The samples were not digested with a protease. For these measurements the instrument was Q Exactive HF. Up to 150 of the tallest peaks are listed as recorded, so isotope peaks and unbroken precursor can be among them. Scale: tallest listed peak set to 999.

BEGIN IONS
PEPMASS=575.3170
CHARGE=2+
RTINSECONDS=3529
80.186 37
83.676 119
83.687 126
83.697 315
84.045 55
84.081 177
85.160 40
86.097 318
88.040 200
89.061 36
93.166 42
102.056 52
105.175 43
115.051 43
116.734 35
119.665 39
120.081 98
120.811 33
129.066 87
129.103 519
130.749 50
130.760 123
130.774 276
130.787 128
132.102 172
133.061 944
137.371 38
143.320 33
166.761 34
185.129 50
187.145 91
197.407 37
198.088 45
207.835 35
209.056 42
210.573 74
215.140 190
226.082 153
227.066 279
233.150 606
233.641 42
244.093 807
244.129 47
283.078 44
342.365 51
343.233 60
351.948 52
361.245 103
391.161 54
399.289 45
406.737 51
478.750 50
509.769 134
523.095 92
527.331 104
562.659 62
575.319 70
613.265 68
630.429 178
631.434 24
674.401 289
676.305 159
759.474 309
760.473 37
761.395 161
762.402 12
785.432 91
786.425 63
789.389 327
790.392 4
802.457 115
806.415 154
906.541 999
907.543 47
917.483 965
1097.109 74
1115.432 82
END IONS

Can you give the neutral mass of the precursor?
Neutral mass = 2 × (m/z − 1.00728) = 1148.619 Da.

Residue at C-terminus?
L/I, that is, leucine or isoleucine.

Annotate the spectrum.
132.10 y1
233.15 y2
361.25 y3
630.43 y5
759.47 y6
906.54 y7
244.09 b2
391.16 b3
676.31 b5
789.39 b6
917.48 b7
509.77 b8++
215.14 y2-H2O
343.23 y3-H2O
226.08 b2-H2O
227.07 b2-NH3
88.04 a1
761.40 a6
575.32 precursor++
527.33 internal-ERIK
84.05 imm. E-H2O
84.08 imm. K-NH3
86.10 imm. L/I
102.06 imm. E
120.08 imm. F
631.43 y5 iso1
760.47 y6 iso1
762.40 a6 iso1
790.39 b6 iso1
907.54 y7 iso1

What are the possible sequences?
DQFERIKTL (confidence 0.99)

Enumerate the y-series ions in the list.
y1, y2, y3, y5, y6 and y7.

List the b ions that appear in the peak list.
b2, b3, b5, b6, b7 and b8.

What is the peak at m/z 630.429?
The peak at m/z 630.429 is y5: the last 5 residues (RIKTL), charge 1+.

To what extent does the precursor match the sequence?
Calc. m/z 575.3168, error +0.4 ppm.